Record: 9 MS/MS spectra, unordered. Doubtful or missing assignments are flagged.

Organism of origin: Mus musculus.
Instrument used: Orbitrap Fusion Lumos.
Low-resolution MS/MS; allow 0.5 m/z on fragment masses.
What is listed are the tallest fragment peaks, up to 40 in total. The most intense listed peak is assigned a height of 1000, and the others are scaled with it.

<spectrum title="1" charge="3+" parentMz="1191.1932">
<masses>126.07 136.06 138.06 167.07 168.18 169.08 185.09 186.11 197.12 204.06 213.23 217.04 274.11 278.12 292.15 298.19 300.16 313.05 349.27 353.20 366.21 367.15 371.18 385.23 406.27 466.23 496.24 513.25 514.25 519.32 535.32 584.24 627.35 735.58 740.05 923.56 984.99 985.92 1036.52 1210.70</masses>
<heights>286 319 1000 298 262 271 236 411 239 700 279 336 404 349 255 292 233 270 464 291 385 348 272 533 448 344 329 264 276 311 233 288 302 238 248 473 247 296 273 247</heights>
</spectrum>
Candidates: no reliable match

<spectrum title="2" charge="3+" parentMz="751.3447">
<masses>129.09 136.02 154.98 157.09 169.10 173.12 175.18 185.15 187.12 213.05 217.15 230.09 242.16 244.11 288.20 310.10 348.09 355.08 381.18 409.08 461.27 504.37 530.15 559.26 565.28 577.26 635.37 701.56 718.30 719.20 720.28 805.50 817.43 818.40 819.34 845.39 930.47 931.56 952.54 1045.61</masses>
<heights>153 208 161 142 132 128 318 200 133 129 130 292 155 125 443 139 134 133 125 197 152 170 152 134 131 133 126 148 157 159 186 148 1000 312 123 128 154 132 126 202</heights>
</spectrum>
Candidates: unassigned

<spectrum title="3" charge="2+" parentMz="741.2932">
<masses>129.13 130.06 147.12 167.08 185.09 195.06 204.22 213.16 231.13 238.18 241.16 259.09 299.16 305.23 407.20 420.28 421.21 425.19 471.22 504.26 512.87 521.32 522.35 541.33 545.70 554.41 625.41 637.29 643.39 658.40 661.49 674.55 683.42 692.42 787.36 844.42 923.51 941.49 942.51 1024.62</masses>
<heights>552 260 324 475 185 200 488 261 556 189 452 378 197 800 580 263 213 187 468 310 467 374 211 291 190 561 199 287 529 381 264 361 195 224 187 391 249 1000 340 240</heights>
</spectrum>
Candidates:
1. EETT[+79.9663]PGEHTDTGK	0.95
Identified fragments: 129.13 y1-H2O, 147.12 y1, 204.22 y2, 231.13 a2, 241.16 b2-H2O, 259.09 b2, 305.23 y3, 420.28 y4, 471.22 y9++, 512.87 y10-H3PO4++, 521.32 y5, 541.33 b4, 658.40 y6, 692.42 parent-H3PO4++, 787.36 y7, 844.42 y8, 923.51 y9-H2O, 941.49 y9, 942.51 y9 13C, 1024.62 y10-H3PO4

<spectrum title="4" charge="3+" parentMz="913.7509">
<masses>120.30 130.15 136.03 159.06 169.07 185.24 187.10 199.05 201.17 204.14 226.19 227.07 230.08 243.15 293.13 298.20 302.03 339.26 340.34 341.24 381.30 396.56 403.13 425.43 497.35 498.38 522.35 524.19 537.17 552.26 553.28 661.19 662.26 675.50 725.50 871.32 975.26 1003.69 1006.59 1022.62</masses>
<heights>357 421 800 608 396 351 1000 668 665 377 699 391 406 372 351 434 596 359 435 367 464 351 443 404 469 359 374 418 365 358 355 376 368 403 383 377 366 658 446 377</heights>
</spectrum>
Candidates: no peptide assigned

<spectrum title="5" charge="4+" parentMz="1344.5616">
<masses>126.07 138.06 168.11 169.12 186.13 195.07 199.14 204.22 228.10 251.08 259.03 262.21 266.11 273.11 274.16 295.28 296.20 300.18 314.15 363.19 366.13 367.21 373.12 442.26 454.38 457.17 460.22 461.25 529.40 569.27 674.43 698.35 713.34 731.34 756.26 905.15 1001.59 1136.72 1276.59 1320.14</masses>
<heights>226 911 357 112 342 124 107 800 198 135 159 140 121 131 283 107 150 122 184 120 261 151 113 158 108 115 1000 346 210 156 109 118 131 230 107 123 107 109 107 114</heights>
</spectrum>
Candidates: no peptide assigned

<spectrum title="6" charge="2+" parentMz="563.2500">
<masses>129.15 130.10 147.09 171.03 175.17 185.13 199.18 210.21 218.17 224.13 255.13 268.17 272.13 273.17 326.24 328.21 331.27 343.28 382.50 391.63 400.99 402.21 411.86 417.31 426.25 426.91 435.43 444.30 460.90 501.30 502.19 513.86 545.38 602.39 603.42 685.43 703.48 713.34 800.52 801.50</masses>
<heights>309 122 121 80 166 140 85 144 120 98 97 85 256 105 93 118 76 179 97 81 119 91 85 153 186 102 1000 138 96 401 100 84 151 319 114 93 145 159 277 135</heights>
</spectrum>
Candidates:
1. ASS[+79.9663]PTTGTAPR	0.80
2. AS[+79.9663]SPTTGTAPR	0.20
Identified fragments (top candidate): 175.17 y1, 272.13 y2, 326.24 y3-NH3 or b3, 343.28 y3, 400.99 y8++, 426.25 b5-H3PO4 or y4-H2O, 435.43 y9-H3PO4++, 444.30 y4, 501.30 y5, 502.19 y5 13C, 602.39 y6, 603.42 y6 13C, 685.43 b8-H3PO4 or y7-H2O, 703.48 y7, 800.52 y8, 801.50 y8 13C

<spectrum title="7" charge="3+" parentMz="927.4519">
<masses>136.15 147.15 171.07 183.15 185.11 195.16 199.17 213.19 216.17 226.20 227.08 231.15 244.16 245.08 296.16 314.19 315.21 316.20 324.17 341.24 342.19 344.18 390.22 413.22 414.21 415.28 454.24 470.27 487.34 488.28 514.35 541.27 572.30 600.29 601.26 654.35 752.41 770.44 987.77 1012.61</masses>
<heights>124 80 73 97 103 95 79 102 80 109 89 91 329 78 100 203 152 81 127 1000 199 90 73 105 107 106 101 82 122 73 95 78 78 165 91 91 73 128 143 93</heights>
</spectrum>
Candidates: no reliable match

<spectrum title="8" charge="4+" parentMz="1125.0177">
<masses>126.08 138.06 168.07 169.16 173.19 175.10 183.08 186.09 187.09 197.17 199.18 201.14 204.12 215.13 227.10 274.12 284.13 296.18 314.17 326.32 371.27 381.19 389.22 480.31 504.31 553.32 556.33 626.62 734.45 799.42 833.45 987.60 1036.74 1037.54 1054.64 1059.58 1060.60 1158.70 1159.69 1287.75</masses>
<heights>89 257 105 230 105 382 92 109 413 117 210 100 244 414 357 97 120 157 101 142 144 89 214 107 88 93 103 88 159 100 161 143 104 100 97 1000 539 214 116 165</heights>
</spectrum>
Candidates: unassigned

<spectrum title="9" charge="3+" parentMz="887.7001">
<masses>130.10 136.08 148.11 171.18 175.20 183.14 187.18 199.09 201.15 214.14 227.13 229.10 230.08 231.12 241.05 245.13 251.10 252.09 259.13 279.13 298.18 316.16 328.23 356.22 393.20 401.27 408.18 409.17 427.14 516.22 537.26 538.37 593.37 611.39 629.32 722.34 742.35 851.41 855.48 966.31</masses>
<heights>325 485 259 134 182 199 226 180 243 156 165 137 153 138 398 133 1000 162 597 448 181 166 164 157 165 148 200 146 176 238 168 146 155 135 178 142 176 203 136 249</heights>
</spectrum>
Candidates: not identified